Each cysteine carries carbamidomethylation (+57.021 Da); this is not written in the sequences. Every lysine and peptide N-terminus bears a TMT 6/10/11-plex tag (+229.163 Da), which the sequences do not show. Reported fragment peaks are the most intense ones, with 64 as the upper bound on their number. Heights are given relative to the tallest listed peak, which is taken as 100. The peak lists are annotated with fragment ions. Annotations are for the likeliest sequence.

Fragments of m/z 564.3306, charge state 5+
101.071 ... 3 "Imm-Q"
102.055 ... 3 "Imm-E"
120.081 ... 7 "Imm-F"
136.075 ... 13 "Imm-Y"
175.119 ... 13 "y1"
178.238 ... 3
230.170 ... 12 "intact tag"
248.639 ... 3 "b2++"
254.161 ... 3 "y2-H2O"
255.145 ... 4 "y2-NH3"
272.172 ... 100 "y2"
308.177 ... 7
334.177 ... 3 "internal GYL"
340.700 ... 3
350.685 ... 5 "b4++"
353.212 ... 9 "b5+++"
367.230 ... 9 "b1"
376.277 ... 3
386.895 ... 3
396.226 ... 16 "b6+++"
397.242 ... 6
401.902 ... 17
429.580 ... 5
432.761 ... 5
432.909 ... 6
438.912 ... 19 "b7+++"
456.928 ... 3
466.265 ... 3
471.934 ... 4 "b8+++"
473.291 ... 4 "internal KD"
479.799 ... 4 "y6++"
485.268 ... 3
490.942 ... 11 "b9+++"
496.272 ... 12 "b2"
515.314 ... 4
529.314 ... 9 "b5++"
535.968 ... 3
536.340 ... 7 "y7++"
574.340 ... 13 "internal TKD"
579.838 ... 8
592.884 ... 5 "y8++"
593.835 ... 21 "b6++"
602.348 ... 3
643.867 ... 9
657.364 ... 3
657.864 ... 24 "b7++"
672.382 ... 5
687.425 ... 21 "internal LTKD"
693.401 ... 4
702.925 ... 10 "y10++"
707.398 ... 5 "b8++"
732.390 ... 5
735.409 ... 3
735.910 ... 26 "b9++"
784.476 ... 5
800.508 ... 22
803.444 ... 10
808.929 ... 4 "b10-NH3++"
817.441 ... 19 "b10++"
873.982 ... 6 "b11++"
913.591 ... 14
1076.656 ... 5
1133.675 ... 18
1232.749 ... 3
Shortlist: {"HEFGKEQVGYLLLTKDPR": "99%"}
Bond coverage: 13 of 17; Measured neutral mass: 2816.617 Da; Residues whose order the peaks leave open: F3-G4, L13-D16

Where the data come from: The sample derives from Felis catus. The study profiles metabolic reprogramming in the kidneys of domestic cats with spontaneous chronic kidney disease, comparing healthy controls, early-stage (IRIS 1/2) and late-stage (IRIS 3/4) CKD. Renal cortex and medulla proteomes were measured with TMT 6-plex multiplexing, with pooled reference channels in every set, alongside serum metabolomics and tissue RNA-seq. The sample: material: kidney medulla. Proteins were subjected to digestion with trypsin. The experiment used Orbitrap Fusion Lumos as its mass spectrometer.